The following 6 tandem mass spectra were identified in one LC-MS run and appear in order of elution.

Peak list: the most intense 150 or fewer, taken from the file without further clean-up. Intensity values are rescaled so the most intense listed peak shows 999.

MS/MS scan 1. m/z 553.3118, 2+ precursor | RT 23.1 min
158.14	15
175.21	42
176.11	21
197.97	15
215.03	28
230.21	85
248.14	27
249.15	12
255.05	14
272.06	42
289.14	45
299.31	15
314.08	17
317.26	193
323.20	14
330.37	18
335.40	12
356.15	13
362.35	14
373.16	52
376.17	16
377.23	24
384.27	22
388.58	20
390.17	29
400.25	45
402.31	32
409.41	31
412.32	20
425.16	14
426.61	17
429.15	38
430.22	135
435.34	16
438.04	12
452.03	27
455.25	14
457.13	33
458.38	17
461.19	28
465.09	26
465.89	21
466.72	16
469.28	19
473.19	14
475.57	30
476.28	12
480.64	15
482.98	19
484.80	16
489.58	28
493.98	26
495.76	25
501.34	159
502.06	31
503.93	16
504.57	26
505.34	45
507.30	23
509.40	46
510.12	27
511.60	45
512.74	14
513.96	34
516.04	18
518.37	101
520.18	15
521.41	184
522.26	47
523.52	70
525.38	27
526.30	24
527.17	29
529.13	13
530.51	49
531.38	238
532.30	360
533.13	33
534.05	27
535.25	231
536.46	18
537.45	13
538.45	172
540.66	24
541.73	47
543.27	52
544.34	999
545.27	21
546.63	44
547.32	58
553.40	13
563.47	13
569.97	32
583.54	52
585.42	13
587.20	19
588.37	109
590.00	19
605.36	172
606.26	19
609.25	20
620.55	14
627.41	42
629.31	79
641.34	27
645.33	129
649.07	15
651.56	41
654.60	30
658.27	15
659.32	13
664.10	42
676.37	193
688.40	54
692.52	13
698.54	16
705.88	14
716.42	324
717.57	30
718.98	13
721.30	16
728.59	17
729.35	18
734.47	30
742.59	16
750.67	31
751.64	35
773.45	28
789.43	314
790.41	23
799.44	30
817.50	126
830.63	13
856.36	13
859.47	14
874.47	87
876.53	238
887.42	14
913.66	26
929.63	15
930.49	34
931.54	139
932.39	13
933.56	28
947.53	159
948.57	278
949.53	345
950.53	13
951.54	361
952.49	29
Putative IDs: {"[TMT6plex]-SLASGATGGR": "secure"}
Share of listed intensity explained: 39%
Ion assignments: 175.21 y1, 317.26 b1, 373.16 y4-17, 390.17 y4, 402.31 a2, 430.22 b2, 461.19 y5, 501.34 b3, 518.37 y6, 544.34 parent-18(2+), 588.37 b4, 605.36 y7, 606.26 y7 iso1, 627.41 b5-18, 645.33 b5, 676.37 y8, 716.42 b6, 717.57 b6 iso1, 789.43 y9, 790.41 y9 iso1, 799.44 b7-18, 817.50 b7, 874.47 b8, 931.54 b9, 932.39 b9 iso1

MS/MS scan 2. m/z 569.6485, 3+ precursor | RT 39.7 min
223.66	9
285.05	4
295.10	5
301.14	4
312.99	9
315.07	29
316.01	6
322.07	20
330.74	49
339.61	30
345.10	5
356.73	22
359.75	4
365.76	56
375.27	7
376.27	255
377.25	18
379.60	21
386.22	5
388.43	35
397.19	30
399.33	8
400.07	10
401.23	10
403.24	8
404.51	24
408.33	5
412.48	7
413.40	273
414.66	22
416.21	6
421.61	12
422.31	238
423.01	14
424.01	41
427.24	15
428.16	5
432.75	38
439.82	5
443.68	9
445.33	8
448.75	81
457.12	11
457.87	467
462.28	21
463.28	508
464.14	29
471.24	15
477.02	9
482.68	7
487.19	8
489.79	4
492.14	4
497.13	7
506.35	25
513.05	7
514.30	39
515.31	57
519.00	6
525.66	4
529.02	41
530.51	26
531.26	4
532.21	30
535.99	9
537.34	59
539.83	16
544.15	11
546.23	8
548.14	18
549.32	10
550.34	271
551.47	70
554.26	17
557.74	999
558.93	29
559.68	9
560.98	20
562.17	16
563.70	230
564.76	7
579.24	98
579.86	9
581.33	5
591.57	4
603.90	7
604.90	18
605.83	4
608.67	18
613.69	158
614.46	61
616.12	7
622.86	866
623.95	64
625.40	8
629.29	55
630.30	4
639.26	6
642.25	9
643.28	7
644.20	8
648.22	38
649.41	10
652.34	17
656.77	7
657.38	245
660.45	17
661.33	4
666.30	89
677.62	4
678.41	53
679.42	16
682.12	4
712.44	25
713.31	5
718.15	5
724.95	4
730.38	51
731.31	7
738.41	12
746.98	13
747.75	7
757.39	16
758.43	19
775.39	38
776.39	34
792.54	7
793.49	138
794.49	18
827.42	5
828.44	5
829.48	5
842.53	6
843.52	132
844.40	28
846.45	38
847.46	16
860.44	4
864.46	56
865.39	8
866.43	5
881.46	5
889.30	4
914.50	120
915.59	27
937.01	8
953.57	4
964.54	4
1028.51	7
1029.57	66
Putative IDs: {"[TMT6plex]-SSPQTLADQSSK[TMT6plex]": "secure"}
Share of listed intensity explained: 66%
Ion assignments: 376.27 y1, 377.25 y1 iso1, 397.19 y5(2+), 413.40 b6-18(2+), 422.31 b6(2+), 432.75 y6(2+), 448.75 b7-18(2+), 457.87 b7(2+), 463.28 y2, 464.14 y2 iso1, 515.31 b8(2+), 550.34 y3, 551.47 y3 iso1, 563.70 parent-18(3+), 579.24 b9(2+), 613.69 b10-18(2+), 622.86 b10(2+), 629.29 b4, 630.30 b4 iso1, 657.38 b11-18(2+), 666.30 b11(2+), 678.41 y4, 679.42 y4 iso1, 712.44 b5-18, 713.31 b5-18 iso1, 730.38 b5, 731.31 b5 iso1, 775.39 y5-18, 793.49 y5, 794.49 y5 iso1, 843.52 b6, 844.40 b6 iso1, 846.45 y6-18, 847.46 y6-18 iso1, 864.46 y6, 865.39 y6 iso1, 914.50 b7, 915.59 b7 iso1, 1029.57 b8

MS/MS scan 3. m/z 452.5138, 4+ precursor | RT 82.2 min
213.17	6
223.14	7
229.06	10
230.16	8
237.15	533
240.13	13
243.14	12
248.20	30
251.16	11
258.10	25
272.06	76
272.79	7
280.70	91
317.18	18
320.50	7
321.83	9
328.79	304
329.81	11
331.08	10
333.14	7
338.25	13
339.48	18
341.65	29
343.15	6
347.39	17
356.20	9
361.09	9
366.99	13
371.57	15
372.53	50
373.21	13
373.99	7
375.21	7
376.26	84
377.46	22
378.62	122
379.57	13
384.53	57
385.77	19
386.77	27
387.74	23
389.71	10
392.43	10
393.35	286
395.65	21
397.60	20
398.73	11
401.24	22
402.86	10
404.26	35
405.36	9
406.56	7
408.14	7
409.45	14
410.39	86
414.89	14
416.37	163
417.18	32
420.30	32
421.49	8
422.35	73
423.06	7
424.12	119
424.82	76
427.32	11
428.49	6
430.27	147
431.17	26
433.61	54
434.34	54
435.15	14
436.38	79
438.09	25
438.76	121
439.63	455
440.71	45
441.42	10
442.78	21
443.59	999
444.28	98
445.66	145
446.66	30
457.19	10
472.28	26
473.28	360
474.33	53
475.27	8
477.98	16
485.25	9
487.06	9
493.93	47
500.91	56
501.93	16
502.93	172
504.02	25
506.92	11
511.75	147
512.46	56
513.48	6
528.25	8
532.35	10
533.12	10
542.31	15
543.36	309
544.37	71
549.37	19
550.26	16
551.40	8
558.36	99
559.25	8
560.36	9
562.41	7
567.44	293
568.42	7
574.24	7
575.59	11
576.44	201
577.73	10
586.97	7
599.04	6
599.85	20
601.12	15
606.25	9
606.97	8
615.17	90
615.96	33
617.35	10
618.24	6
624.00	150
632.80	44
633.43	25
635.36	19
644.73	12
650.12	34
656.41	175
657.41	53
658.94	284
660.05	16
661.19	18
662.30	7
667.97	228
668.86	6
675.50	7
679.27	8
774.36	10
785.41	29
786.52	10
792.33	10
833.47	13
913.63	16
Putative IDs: {"[TMT6plex]-TVIIEQSW[Trp->Kynurenin]GSPK[TMT6plex]": "probable"}
Share of listed intensity explained: 46%
Ion assignments: 237.15 y2(2+), 280.70 y3(2+), 328.79 b4(2+), 376.26 y1, 393.35 b5(2+), 430.27 b2, 431.17 b2 iso1, 438.76 y6-18(2+), 473.28 y2, 474.33 y2 iso1, 502.93 y7-18(2+), 511.75 y7(2+), 543.36 b3, 544.37 b3 iso1, 567.44 y8-18(2+), 576.44 y8(2+), 632.80 y9(2+), 656.41 b4, 657.41 b4 iso1, 658.94 b10-18(2+), 667.97 b10(2+), 785.41 b5, 786.52 b5 iso1

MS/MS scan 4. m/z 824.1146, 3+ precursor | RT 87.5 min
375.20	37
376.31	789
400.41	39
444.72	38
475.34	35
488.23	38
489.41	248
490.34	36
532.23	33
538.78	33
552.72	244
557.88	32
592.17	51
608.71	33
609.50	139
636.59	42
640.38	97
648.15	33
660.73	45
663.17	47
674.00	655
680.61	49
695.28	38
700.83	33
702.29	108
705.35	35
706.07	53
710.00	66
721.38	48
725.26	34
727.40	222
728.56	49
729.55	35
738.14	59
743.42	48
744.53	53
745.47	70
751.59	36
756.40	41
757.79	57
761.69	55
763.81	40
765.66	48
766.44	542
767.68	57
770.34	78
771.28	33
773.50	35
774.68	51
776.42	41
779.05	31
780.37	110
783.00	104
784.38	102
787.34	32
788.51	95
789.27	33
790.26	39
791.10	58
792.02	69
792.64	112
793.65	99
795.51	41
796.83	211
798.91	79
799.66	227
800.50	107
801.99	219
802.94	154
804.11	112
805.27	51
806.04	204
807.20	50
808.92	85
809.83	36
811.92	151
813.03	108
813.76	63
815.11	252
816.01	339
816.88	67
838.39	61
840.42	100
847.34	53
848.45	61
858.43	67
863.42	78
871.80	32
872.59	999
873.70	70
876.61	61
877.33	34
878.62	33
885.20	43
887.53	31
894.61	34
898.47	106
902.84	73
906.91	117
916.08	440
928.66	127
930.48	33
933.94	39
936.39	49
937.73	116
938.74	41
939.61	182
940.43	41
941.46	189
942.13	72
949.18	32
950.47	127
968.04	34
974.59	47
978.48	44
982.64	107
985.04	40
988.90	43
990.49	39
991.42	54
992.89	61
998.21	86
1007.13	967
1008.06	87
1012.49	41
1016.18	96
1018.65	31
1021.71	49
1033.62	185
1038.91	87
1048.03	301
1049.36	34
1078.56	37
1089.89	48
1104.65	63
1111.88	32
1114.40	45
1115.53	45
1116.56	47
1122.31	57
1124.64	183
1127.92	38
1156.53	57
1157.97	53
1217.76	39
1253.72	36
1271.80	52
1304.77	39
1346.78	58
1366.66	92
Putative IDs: {"[TMT6plex]-AK[TMT6plex]DDSELEGQVISC[Trioxidation]LK[TMT6plex]": "probable"}
Share of listed intensity explained: 39%
Ion assignments: 376.31 y1, 489.41 y2, 490.34 y2 iso1, 609.50 b7(2+), 640.38 y3, 674.00 b8(2+), 702.29 b9(2+), 727.40 y4, 728.56 y4 iso1, 766.44 b10(2+), 773.50 b3, 783.00 y12-18(2+), 816.01 b11(2+), 840.42 y5, 872.59 b12(2+), 916.08 b13(2+), 939.61 y6, 940.43 y6 iso1, 982.64 b14-18(2+), 1048.03 b15(2+), 1104.65 b6, 1124.64 y8, 1217.76 b7, 1253.72 y9, 1346.78 b8, 1366.66 y10

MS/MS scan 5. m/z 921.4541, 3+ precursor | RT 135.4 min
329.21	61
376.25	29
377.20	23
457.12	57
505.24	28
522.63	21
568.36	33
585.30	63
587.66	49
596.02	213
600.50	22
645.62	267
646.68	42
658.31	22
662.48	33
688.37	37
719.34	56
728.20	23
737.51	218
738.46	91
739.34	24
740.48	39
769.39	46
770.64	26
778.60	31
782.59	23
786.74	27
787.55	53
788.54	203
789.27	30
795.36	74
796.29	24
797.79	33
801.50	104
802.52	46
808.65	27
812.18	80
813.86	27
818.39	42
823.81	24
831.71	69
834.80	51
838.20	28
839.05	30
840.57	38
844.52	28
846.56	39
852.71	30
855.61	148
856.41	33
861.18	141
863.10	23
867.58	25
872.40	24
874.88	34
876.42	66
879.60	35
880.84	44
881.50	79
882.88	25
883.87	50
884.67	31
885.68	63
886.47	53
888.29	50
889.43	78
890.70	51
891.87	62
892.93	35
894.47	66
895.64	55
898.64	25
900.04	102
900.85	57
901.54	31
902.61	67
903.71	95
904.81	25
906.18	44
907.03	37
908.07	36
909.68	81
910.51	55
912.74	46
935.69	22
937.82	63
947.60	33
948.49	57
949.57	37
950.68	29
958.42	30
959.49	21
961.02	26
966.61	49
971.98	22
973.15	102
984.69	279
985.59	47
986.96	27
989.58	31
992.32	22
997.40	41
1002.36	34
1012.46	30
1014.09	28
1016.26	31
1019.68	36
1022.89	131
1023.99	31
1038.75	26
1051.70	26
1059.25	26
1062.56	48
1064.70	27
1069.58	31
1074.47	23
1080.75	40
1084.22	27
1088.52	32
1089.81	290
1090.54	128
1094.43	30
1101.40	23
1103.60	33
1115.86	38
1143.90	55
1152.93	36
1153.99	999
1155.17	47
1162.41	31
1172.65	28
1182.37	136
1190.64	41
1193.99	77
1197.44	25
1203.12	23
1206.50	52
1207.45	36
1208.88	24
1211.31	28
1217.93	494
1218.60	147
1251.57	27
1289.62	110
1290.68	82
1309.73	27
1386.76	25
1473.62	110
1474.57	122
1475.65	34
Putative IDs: {"[TMT6plex]-LTEDLFNQVPGIHC[Carbamidomethyl]NPLQGAM[Oxidation]Y": "secure"}
Share of listed intensity explained: 44%
Ion assignments: 329.21 y2, 457.12 y4, 585.30 y5, 596.02 b8(2+), 645.62 b9(2+), 688.37 b4, 737.51 y13(2+), 795.36 y7, 796.29 y7 iso1, 801.50 b5, 802.52 b5 iso1, 909.68 y8, 910.51 y8 iso1, 948.49 b6, 949.57 b6 iso1, 984.69 b15(2+), 1062.56 b7, 1089.81 b17(2+), 1153.99 b18(2+), 1182.37 b19(2+), 1190.64 b8, 1206.50 y10, 1207.45 y10 iso1, 1217.93 b20(2+), 1289.62 b9, 1290.68 b9 iso1, 1386.76 b10, 1473.62 y13, 1474.57 y13 iso1

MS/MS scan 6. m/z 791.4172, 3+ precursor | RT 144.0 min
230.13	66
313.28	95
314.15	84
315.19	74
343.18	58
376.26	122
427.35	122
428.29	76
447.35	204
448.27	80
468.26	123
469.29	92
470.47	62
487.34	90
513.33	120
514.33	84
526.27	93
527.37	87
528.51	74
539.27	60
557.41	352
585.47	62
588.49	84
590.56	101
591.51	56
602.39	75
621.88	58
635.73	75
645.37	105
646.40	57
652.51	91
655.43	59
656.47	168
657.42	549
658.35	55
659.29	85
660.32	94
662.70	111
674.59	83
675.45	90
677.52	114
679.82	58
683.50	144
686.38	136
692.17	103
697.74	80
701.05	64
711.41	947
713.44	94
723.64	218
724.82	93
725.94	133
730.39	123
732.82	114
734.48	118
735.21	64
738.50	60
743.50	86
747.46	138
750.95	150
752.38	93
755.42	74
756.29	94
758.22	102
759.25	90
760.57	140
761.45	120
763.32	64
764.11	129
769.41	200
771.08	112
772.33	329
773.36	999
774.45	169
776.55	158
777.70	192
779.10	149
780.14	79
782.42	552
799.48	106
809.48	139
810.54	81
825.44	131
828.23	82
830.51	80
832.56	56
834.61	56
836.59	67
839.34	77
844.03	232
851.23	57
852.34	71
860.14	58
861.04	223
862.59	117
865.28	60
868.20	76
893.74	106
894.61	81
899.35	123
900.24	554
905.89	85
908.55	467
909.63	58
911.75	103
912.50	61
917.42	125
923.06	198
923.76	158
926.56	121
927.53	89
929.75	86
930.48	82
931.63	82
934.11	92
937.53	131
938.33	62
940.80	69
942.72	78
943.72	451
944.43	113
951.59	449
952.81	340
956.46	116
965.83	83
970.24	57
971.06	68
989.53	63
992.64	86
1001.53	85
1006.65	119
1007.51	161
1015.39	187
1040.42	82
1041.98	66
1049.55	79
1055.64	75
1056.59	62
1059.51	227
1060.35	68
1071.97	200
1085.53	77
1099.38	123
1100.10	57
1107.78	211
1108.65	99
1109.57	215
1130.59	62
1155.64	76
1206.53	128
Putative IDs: {"[TMT6plex]-LVDELMEAPGDVEALAPPVR plus a sodium ion in place of a proton (+21.982 Da), site not determined": "probable"}
Ion assignments: 343.18 b1, 468.26 y4, 557.41 b3, 621.88 y12(2+), 652.51 y6, 657.42 y13(2+), 686.38 b4, 711.41 b11(2+), 723.64 y7, 724.82 y7 iso1, 799.48 b5, 825.44 b13(2+), 834.61 y8-18, 844.03 y16(2+), 861.04 b14(2+), 908.55 y17(2+), 930.48 b6, 951.59 y9, 1001.53 b17(2+), 1059.51 b7, 1060.35 b7 iso1, 1130.59 b8

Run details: organism=Homo sapiens. Recorded for this sample: fraction: 18. The sample was digested using trypsin. Instrument = Orbitrap Fusion Lumos; fragmentation = CID. Low-resolution MS/MS; allow 0.5 m/z on fragment masses.